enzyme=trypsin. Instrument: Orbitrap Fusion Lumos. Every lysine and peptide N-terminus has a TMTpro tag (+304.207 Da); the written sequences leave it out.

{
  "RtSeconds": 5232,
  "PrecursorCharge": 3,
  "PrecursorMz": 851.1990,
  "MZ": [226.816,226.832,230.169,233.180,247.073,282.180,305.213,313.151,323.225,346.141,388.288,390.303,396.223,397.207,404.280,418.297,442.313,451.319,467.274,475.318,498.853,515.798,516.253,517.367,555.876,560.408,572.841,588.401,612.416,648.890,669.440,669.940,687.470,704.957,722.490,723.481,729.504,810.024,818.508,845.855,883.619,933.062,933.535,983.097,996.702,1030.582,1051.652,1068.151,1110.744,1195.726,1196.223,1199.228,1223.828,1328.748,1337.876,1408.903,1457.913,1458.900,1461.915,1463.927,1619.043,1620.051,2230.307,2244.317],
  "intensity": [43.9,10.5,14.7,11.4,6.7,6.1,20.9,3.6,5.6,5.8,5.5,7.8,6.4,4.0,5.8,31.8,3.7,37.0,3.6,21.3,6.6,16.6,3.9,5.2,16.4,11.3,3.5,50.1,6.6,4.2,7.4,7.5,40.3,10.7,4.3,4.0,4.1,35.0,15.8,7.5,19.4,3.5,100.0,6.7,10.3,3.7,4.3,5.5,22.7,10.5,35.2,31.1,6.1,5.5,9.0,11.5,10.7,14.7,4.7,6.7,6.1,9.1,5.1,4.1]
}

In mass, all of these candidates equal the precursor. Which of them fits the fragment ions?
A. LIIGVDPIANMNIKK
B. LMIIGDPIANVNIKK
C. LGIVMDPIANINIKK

LGIVMDPIANINIKK, choice C. Matched b and y fragment ions: 8 for A, 8 for B and 24 for C.

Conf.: almost certain, 99%
Identified fragments:
ion	m/z
y1	451.319
y2	883.619
y2^2	442.313
y3	996.702
y3^2	498.853
y4	1110.744
y4^2	555.876
y5	1223.828
y5^2	612.416
y6	1337.876
y6^2	669.440
y7	1408.903
y7^2	704.957
y9	1619.043
y9^2	810.024
y11^2	933.062
b1	418.297
b2	475.318
b3	588.401
b4	687.470
b5	818.508
b6	933.535
b7	1030.582
b10	1328.748
a1	390.303
a3	560.408
MD internal	247.073
PIA internal	282.180
VMD internal	346.141
PIAN internal	396.223
DPIA internal	397.207
intact tag	305.213
y6^2 isotope	669.940
y9 isotope	1620.051